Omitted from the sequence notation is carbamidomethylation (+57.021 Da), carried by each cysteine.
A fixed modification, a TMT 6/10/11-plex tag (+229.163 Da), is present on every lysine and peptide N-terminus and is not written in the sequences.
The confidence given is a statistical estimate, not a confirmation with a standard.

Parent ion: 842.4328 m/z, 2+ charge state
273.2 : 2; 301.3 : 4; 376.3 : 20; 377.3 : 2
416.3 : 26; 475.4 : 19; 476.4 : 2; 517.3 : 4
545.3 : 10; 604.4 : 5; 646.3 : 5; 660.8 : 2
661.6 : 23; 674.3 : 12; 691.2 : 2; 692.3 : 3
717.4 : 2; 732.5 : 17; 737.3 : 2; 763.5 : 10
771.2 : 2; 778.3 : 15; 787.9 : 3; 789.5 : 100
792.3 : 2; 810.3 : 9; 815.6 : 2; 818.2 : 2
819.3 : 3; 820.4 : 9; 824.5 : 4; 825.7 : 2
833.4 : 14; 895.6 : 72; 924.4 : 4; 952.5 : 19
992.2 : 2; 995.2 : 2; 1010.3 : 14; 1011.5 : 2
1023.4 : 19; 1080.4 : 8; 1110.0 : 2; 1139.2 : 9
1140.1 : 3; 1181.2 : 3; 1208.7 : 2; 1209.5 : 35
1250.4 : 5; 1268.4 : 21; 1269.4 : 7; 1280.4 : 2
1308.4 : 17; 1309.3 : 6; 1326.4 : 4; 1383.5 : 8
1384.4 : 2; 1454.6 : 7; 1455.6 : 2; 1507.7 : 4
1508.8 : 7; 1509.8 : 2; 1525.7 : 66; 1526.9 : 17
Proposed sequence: ADEEDYAGEVK
Confidence in the match: fairly confident
Also possible: none
Modified residues: only the fixed ones; Precursor mass error: +6.3 ppm; Taxon: Homo sapiens; Precursor neutral mass: 1682.851 Da; Peptide ends: one end was not made by the enzyme
Fragment matches:
m/z 273.2: a(1)
m/z 301.3: b(1)
m/z 376.3: y(1)
m/z 377.3: y(1) isotope
m/z 416.3: b(2)
m/z 475.4: y(2)
m/z 476.4: y(2) isotope
m/z 517.3: a(3)
m/z 545.3: b(3)
m/z 604.4: y(3)
m/z 646.3: a(4)
m/z 661.6: y(4)
m/z 674.3: b(4)
m/z 692.3: y(10)^2+
m/z 732.5: y(5)
m/z 771.2: b(5)-H2O
m/z 789.5: b(5)
m/z 833.4: parent-H2O^2+
m/z 895.6: y(6)
m/z 924.4: a(6)
m/z 952.5: b(6)
m/z 1010.3: y(7)
m/z 1011.5: y(7) isotope
m/z 1023.4: b(7)
m/z 1080.4: b(8)
m/z 1209.5: b(9)
m/z 1268.4: y(9)
m/z 1269.4: y(9) isotope
m/z 1308.4: b(10)
m/z 1309.3: b(10) isotope
m/z 1383.5: y(10)
m/z 1384.4: y(10) isotope

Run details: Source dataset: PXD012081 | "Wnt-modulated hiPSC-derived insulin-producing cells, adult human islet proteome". This one is from Homo sapiens. Experimental condition: run type: fraction series; material: hiPSC-derived pancreatic endocrine cells and adult pancreatic islets (mixed in TMT pool); extract: basic pH reversed-phase peptide fraction. Protease: trypsin. The fragmentation method was CID, and the measurements were made on Orbitrap Fusion. Expect fragment mass errors of up to 0.5 m/z.